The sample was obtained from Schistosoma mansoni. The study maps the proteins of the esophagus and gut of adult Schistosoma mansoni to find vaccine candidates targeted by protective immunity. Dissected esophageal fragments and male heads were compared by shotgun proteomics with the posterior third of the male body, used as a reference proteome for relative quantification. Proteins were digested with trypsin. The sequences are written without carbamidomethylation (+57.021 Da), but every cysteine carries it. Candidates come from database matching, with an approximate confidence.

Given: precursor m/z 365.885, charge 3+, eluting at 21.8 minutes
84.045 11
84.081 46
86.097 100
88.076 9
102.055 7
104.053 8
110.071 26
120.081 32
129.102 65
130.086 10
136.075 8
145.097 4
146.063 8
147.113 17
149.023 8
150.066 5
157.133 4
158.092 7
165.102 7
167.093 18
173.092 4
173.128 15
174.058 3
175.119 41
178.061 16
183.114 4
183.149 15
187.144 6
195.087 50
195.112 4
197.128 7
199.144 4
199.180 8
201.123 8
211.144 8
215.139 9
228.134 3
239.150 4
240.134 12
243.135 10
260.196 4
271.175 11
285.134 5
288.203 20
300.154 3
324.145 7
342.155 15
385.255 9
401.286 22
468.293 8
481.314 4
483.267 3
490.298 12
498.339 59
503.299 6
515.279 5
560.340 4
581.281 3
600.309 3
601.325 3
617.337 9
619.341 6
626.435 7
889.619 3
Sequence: GHFQKPILR
Match probability: 99%
Share of listed intensity explained: 59%
Bond coverage: 7 of 8
Measured neutral mass: 1094.633 Da
Fragment annotation: 175.119 is y1 | 288.203 is y2 | 401.286 is y3 | 498.339 is y4 | 626.435 is y5 | 195.087 is b2 | 342.155 is b3 | 158.092 is y1-17 | 271.175 is y2-17 | 481.314 is y4-17 | 324.145 is b3-18 | 581.281 is b5-17 | 167.093 is a2 | 183.149 is internal PI-28 | 211.144 is internal PI | 285.134 is internal HF | 84.045 is imm(Q-17) | 84.081 is imm(K-17) | 86.097 is imm(L/I) | 110.071 is imm(H) | 120.081 is imm(F)